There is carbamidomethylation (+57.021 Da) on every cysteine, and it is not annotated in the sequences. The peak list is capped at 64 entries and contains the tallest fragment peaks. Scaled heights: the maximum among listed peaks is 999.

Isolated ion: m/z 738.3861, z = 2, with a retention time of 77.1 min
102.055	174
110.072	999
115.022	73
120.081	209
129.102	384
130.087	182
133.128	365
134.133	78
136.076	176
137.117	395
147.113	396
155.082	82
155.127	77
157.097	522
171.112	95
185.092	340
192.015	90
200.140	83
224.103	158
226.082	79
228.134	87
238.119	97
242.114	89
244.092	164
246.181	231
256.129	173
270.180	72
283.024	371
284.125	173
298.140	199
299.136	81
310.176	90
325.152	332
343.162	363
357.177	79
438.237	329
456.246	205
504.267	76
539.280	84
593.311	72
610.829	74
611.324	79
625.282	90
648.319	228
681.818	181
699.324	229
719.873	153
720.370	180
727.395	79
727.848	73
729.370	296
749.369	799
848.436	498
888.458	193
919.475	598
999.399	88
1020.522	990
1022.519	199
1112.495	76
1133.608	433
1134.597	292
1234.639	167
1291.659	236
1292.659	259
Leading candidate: SPGTLTAVTGSEEVK - 99%
Molecular formula: C62H106N16O25
Monoisotopic mass: 1474.7515 Da
Error: +4.2 ppm
Explained intensity: 54%
Bond coverage: 11 of 14
From protein: Alpha-protein kinase 2 (ALPK2, Q86TB3)
Protein positions: 1698-1712
Precursor neutral mass: 1474.758 Da
Order not shown by the fragments: S1-P2, G10-S11
Ion assignments: 147.113 y1, 246.181 y2, 504.267 y4, 648.319 y6, 749.369 y7, 848.436 y8, 919.475 y9, 1020.522 y10, 1133.608 y11, 185.092 b2, 242.114 b3, 343.162 b4, 456.246 b5, 727.395 b8, 129.102 y1-H2O, 130.087 y1-NH3, 224.103 b3-H2O, 325.152 b4-H2O, 438.237 b5-H2O, 539.280 b6-H2O, 157.097 a2, 155.082 int. PG, 171.112 int. AV, 238.119 int. PGT-H2O, 256.129 int. PGT, 102.055 imm(E)

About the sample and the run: Sample from Homo sapiens. Experimental condition: material: cultured cells; method: SILAC triplex (light, medium, heavy), Q Exactive HCD DDA; mixed cell types: embryonic stem cells, embryonic stem cell-derived MSC, bone marrow-derived MSC; extract: nuclear protein fraction; fraction: 2. Enzyme: trypsin. The peptide ions were fragmented by HCD.